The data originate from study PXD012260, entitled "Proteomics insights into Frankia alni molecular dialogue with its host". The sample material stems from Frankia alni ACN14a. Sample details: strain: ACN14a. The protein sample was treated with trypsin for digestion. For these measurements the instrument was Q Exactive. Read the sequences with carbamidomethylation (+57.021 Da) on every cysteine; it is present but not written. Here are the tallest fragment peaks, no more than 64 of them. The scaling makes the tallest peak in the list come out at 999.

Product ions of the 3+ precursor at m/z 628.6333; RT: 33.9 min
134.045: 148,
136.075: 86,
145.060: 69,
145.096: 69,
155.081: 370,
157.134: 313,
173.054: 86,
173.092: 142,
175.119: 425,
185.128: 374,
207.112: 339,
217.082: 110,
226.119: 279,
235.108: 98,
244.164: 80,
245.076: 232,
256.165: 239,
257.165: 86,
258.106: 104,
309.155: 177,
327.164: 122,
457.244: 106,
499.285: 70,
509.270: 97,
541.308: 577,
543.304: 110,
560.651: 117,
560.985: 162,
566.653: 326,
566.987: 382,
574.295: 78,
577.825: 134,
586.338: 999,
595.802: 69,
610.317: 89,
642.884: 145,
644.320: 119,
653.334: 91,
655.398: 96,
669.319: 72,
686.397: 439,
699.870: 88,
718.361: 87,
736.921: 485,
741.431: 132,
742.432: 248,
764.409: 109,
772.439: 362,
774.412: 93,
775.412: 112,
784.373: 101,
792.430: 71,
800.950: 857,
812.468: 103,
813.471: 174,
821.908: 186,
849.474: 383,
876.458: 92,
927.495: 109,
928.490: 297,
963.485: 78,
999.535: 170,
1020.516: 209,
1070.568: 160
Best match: ATGSPPPGMVRPEVSASED (confidence 60%)
Measured neutral mass: 1882.878 Da
Matched peaks:
ion	m/z
b2-H2O	155.081
y2-H2O	245.076
y1	134.045
b2	173.092
y15^2+	784.373
a2	145.096
Further peaks fit a co-eluting peptide: ALAADASLPPATR, 2+, precursor 627.35. Ions: y1 175.119, b2 185.128, b3 256.165, y5 541.308, y8 812.468, y9 927.495